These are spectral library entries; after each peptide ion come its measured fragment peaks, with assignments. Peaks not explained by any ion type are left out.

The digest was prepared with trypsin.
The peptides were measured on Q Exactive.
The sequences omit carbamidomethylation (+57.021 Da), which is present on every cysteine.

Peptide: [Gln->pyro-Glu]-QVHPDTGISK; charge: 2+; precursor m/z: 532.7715
#1 m/z: 348.17 Int.: 100 (b3)
#2 m/z: 717.38 Int.: 84 (y7)
#3 m/z: 234.15 Int.: 52 (y2)
#4 m/z: 320.17 Int.: 41 (a3)
#5 m/z: 505.30 Int.: 26 (y5)
#6 m/z: 718.31 Int.: 22 (b7)
#7 m/z: 371.16 Int.: 20 (internal PDTG)
#8 m/z: 831.40 Int.: 20 (b8)
#9 m/z: 216.13 Int.: 18 (y2-H2O)
#10 m/z: 484.24 Int.: 15 (internal PDTGI)
#11 m/z: 560.25 Int.: 14 (b5)
#12 m/z: 803.40 Int.: 12 (a8)
#13 m/z: 900.42 Int.: 9 (b9-H2O)
#14 m/z: 427.72 Int.: 8 (y8(2+))
#15 m/z: 213.09 Int.: 7 (internal PD)
#16 m/z: 700.30 Int.: 5 (b7-H2O)
#17 m/z: 404.25 Int.: 5 (y4)
#18 m/z: 661.29 Int.: 5 (b6)
#19 m/z: 183.11 Int.: 5 (a2)
#20 m/z: 643.29 Int.: 4 (b6-H2O)
#21 m/z: 571.28 Int.: 4 (internal PDTGIS)
#22 m/z: 699.37 Int.: 4 (y7-H2O)
#23 m/z: 314.14 Int.: 4 (internal PDT)
#24 m/z: 620.33 Int.: 3 (y6)
#25 m/z: 918.43 Int.: 3 (b9)
#26 m/z: 359.19 Int.: 3 (y7(2+))
#27 m/z: 347.23 Int.: 2 (y3)
#28 m/z: 272.16 Int.: 2 (internal TGI)
Estimated confidence: very strong, 99%

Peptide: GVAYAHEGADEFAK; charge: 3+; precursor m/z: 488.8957
#1 m/z: 129.10 Int.: 100 (a2)
#2 m/z: 120.08 Int.: 25 (immonium F)
#3 m/z: 147.11 Int.: 25 (y1)
#4 m/z: 136.08 Int.: 23 (immonium Y)
#5 m/z: 157.10 Int.: 22 (b2)
#6 m/z: 110.07 Int.: 19 (immonium H)
#7 m/z: 130.09 Int.: 9 (y1-NH3)
#8 m/z: 207.11 Int.: 9 (internal AY-CO)
#9 m/z: 235.11 Int.: 7 (internal AY)
#10 m/z: 737.35 Int.: 7 (y7)
#11 m/z: 502.23 Int.: 4 (y9(2+))
#12 m/z: 218.15 Int.: 4 (y2)
#13 m/z: 866.39 Int.: 4 (y8)
#14 m/z: 654.79 Int.: 4 (y12(2+))
#15 m/z: 201.12 Int.: 4 (y2-NH3)
#16 m/z: 1003.46 Int.: 4 (y9)
#17 m/z: 102.06 Int.: 4 (immonium E)
#18 m/z: 365.22 Int.: 3 (y3)
#19 m/z: 494.26 Int.: 3 (y4)
#20 m/z: 443.20 Int.: 2 (internal AYAH)
#21 m/z: 338.15 Int.: 2 (internal AHE)
Estimated confidence: very strong, 99%

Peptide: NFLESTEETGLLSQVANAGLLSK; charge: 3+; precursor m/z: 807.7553
#1 m/z: 234.12 Int.: 100 (a2)
#2 m/z: 773.45 Int.: 93 (y8)
#3 m/z: 375.20 Int.: 84 (b3)
#4 m/z: 262.12 Int.: 66 (b2)
#5 m/z: 1087.62 Int.: 65 (y11)
#6 m/z: 872.52 Int.: 59 (y9)
#7 m/z: 234.15 Int.: 34 (y2)
#8 m/z: 200.14 Int.: 33 (internal QV-CO)
#9 m/z: 347.23 Int.: 32 (y3)
#10 m/z: 216.10 Int.: 30 (internal SQ)
#11 m/z: 517.33 Int.: 30 (y5)
#12 m/z: 588.37 Int.: 27 (y6)
#13 m/z: 228.13 Int.: 15 (internal QV)
#14 m/z: 504.25 Int.: 14 (b4)
#15 m/z: 1200.71 Int.: 13 (y12)
#16 m/z: 243.13 Int.: 12 (internal LE)
#17 m/z: 297.16 Int.: 12 (internal SQV-H2O)
#18 m/z: 201.12 Int.: 11 (internal LS)
#19 m/z: 242.15 Int.: 9 (internal AGL)
#20 m/z: 315.17 Int.: 9 (internal SQV)
#21 m/z: 183.11 Int.: 7 (internal LS-H2O)
Estimated confidence: very strong, 99%

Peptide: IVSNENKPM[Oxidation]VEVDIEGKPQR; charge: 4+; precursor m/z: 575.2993
#1 m/z: 185.17 Int.: 100 (a2)
#2 m/z: 400.23 Int.: 52 (y3)
#3 m/z: 585.35 Int.: 49 (y5)
#4 m/z: 714.39 Int.: 39 (y6)
#5 m/z: 942.51 Int.: 29 (y8)
#6 m/z: 213.16 Int.: 26 (b2)
#7 m/z: 827.47 Int.: 24 (y7)
#8 m/z: 757.39 Int.: 23 (y13(2+))
#9 m/z: 175.12 Int.: 20 (y1)
#10 m/z: 283.14 Int.: 18 (internal VSN-H2O)
#11 m/z: 1041.57 Int.: 7 (y9)
#12 m/z: 301.15 Int.: 6 (internal VSN)
#13 m/z: 348.70 Int.: 6 (y6-H2O(2+))
#14 m/z: 528.33 Int.: 5 (y4)
Estimated confidence: very strong, 99%

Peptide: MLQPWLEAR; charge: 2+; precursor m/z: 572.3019
#1 m/z: 86.10 Int.: 100 (immonium L/I)
#2 m/z: 771.42 Int.: 79 (y6)
#3 m/z: 101.07 Int.: 59 (immonium Q)
#4 m/z: 217.14 Int.: 50 (a2)
#5 m/z: 84.04 Int.: 23 (immonium E-H2O)
#6 m/z: 245.13 Int.: 17 (b2)
#7 m/z: 246.16 Int.: 12 (y2)
#8 m/z: 441.23 Int.: 12 (y7-H2O(2+))
#9 m/z: 104.05 Int.: 11 (immonium M)
#10 m/z: 373.19 Int.: 10 (b3)
#11 m/z: 899.47 Int.: 10 (y7)
#12 m/z: 175.12 Int.: 7 (y1)
#13 m/z: 488.28 Int.: 5 (y4)
#14 m/z: 674.36 Int.: 4 (y5)
#15 m/z: 159.09 Int.: 4 (immonium W)
#16 m/z: 386.21 Int.: 4 (y6(2+))
#17 m/z: 375.20 Int.: 4 (y3)
Estimated confidence: very strong, 99%

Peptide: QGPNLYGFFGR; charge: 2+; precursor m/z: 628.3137
#1 m/z: 583.30 Int.: 100 (y5)
#2 m/z: 746.36 Int.: 99 (y6)
#3 m/z: 212.10 Int.: 49 (internal PN)
#4 m/z: 175.12 Int.: 47 (y1)
#5 m/z: 380.16 Int.: 47 (b4-NH3)
#6 m/z: 859.44 Int.: 41 (y7)
#7 m/z: 493.24 Int.: 41 (b5-NH3)
#8 m/z: 168.08 Int.: 39 (b2-H2O)
#9 m/z: 619.31 Int.: 35 (precursor-H2O(2+))
#10 m/z: 1070.54 Int.: 12 (y9)
#11 m/z: 973.49 Int.: 12 (y8)
#12 m/z: 379.21 Int.: 10 (y3)
#13 m/z: 158.09 Int.: 9 (a2)
#14 m/z: 232.14 Int.: 7 (y2)
Estimated confidence: very strong, 99%